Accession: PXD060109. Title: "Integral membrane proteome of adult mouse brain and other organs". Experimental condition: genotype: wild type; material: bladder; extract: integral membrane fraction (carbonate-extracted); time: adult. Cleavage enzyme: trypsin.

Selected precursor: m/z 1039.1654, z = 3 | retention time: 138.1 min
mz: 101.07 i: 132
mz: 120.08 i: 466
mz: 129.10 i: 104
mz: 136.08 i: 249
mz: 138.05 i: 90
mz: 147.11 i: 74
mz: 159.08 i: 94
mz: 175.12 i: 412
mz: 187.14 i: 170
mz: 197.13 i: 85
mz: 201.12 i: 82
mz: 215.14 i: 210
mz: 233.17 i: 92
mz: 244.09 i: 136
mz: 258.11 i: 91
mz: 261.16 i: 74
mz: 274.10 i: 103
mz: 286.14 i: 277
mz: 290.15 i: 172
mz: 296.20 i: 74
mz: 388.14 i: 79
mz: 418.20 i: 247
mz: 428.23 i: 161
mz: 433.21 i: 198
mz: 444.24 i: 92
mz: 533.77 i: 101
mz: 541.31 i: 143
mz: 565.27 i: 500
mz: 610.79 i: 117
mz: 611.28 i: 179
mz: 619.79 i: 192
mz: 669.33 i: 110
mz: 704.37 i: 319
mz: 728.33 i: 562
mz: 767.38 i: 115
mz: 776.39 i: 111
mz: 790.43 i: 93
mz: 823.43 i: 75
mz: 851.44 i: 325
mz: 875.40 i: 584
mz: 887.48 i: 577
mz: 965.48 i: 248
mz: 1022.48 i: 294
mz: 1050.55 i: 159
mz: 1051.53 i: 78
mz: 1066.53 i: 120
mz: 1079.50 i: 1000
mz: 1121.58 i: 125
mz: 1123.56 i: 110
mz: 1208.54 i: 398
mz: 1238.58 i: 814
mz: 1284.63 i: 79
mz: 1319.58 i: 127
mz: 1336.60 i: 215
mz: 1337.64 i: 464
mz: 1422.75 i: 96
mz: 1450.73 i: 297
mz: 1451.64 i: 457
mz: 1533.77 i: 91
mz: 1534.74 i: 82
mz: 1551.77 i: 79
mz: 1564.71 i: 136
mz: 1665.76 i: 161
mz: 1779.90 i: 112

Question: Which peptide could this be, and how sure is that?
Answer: RVGDLYFNTGDVLTLDQEGFFYFQDR
How sure: confident

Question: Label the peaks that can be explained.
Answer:
101.07,immonium Q
120.08,b2-NH3++
136.08,immonium Y
159.08,int(TG)
175.12,y1
187.14,int(LT-CO)
197.13,int(LT-H2O)
215.14,int(LT)
244.09,int(DQ)
258.11,int(QE)
274.10,int(TGD)
286.14,int(GDL)
290.15,y2
418.20,y3
428.23,b4
533.77,b9++
541.31,b5
565.27,y4
610.79,b11-H2O++
611.28,b11-NH3++
619.79,b11++
669.33,b12++
704.37,b6
728.33,y5
767.38,b14-H2O++
776.39,b14++
851.44,b7
875.40,y6
965.48,b8
1022.48,y7
1066.53,b9
1079.50,y8
1123.56,b10
1208.54,y9
1238.58,b11
1319.58,y10-NH3
1336.60,y10
1337.64,b12
1422.75,a13
1450.73,b13
1451.64,y11
1533.77,b14-H2O
1534.74,b14-NH3
1551.77,b14
1564.71,y12
1665.76,y13
1779.90,b16

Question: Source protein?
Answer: Long-chain fatty acid transport protein 5 (Slc27a5, Q4LDG0), residues 524 to 549.

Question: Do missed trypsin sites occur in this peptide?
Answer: 1 left uncut: after R1.